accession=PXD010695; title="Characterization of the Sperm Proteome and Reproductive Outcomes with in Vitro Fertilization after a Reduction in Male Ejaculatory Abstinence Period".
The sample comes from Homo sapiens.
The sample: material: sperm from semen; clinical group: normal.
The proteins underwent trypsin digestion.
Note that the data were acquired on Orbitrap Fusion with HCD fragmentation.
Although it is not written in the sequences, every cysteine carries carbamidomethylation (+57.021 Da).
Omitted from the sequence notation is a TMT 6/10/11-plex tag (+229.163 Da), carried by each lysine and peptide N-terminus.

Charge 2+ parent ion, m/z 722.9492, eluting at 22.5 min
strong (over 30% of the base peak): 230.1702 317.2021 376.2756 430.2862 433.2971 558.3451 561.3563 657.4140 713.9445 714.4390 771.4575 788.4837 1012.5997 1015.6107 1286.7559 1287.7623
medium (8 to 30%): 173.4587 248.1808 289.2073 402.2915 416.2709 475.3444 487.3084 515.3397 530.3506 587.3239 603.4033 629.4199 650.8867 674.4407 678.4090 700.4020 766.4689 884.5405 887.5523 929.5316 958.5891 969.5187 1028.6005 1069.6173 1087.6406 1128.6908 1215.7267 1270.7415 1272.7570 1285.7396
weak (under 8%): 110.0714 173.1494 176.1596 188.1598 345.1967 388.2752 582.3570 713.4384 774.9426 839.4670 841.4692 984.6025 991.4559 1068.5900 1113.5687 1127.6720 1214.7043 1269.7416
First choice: SLGAVNLQGK (high)
Elemental formula: C58[13C]8H115N15[15N]2O18 | Protein: Golgi-associated RAB2 interactor protein 4 (GARIN4, Q8IYT1) | Organism: Homo sapiens
Fragment matches: 230.1702 intact tag, 289.2073 a1, 317.2021 b1, 376.2756 y1, 402.2915 a2, 416.2709 y2-NH3, 430.2862 b2, 433.2971 y2, 487.3084 b3, 530.3506 a4, 558.3451 b4, 561.3563 y3, 629.4199 a5, 657.4140 b5, 674.4407 y4, 713.9445 precursor-H2O++, 714.4390 precursor-NH3++, 771.4575 b6, 788.4837 y5, 884.5405 b7, 887.5523 y6, 958.5891 y7, 984.6025 a8, 1012.5997 b8, 1015.6107 y8, 1069.6173 b9, 1128.6908 y9